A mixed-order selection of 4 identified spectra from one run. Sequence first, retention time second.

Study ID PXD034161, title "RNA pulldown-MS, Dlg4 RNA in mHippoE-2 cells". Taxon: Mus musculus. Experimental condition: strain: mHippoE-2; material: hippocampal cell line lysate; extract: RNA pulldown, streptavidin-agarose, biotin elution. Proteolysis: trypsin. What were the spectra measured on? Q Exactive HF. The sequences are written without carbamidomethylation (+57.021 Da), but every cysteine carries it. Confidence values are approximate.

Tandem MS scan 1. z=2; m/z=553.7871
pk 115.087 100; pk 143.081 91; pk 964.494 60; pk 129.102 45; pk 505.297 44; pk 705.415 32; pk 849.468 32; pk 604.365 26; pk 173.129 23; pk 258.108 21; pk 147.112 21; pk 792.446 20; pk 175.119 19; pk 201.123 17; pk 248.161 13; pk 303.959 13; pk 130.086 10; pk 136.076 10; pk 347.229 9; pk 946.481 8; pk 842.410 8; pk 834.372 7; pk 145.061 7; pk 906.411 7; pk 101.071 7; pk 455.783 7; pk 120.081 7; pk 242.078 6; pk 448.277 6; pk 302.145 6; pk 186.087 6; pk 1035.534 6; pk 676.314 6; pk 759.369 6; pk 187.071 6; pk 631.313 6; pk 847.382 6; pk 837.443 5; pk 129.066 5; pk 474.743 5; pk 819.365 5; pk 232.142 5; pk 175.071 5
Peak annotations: y1 +K 147.112, y2 +T 248.161, y3 +V 347.229, y4 +T 448.277, y5 +G 505.297, y6 +V 604.365, y7 +T 705.415, y8 +S 792.446, y9 +G 849.468, y10 +D 964.494, y11 +A 1035.534, b2 +AA 143.081, b3 +D 258.108, y1-H2O 129.102, y1-NH3 130.086, y10-H2O 946.481, a2 115.087, internal GS 145.061, internal TV-CO 173.129, internal AD 187.071, internal TV 201.123
Rank 1: AADGSTVGTVTK 99%
Eluted at 31.3 min

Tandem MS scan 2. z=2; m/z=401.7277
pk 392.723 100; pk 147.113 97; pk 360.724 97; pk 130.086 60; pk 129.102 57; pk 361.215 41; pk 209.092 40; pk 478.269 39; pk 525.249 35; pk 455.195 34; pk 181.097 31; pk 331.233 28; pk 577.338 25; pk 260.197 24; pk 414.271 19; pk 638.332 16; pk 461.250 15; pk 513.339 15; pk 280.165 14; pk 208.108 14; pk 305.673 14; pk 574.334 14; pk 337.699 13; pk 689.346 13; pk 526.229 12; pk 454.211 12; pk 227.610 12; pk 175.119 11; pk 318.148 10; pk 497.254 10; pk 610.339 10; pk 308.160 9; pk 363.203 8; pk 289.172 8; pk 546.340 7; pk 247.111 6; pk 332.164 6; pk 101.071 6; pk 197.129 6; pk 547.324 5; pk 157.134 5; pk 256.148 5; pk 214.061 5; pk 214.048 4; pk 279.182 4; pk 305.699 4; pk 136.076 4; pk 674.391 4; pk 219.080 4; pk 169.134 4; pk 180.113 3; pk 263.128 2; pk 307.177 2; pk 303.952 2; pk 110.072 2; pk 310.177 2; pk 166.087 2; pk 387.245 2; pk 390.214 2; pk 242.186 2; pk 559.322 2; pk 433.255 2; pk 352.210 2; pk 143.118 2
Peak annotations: y1 +K 147.113, y2 +I 260.197, y3 +A 331.233, y4 +M(ox) 478.269, y5 +V 577.338, y5++ 289.172, y6 +P 674.391, y6++ 337.699, y1-H2O 129.102, y1-NH3 130.086, y2-H2O 242.186, y4-CH4SO 414.271, y5-CH4SO 513.339, y6-CH4SO++ 305.699, b2-H2O 208.108, b2-NH3 209.092, b3-H2O 307.177, b3-NH3 308.160, b4-H2O 454.211, b4-NH3 455.195, b5-H2O 525.249, b5-NH3 526.229, b6-H2O 638.332, a1 101.071, parent-H2O++ 392.723, internal PV-CO 169.134, internal PV 197.129, internal M(ox)A 219.080, internal VM(ox) 247.111, internal VM(ox)A 318.148, internal M(ox)AI 332.164
Rank 1: QPVM(ox)AIK 99%
Eluted at 32.8 min

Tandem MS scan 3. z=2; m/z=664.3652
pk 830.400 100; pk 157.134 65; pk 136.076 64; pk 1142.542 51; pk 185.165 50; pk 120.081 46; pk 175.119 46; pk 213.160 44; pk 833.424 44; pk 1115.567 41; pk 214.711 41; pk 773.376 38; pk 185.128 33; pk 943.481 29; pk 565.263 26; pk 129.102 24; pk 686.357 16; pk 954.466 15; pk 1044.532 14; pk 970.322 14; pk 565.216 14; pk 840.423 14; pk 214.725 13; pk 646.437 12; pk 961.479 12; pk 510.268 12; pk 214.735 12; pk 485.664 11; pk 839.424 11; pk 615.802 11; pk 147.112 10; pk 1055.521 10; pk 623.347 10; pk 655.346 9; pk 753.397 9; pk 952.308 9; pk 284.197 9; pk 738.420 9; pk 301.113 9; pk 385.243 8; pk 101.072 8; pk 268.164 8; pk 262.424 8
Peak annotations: y1 +R 175.119, y7 773.376, y8 +G 830.400, y9 +L 943.481, y10 +T 1044.532, y11 +A 1115.567, b2 +VL 213.160, b3 +A 284.197, b4 +T 385.243, a2 185.165, internal LGP 268.164
Rank 1: VLATLGPEESVGR 99%
Eluted at 54.6 min

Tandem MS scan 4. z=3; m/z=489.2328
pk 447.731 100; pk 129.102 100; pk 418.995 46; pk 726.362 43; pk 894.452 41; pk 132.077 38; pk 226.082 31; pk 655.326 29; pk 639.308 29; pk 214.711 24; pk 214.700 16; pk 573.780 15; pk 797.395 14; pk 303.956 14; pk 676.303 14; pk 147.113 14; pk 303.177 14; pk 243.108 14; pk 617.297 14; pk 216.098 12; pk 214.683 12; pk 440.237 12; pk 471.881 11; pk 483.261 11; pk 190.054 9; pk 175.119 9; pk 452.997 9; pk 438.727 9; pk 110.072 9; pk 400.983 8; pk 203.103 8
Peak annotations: y1 +R 175.119, y3 +AG 303.177, y4 +H 440.237, y6 +TN 655.326, y7 +A 726.362, y8 +A 797.395, y9 +P 894.452, y9++ 447.731, b2 +NQ 243.108, y9-H2O++ 438.727, b2-NH3 226.082, internal TN 216.098, imm. H 110.072
Rank 1: NQTNNPAATNHAGR 99%
Eluted at 25.8 min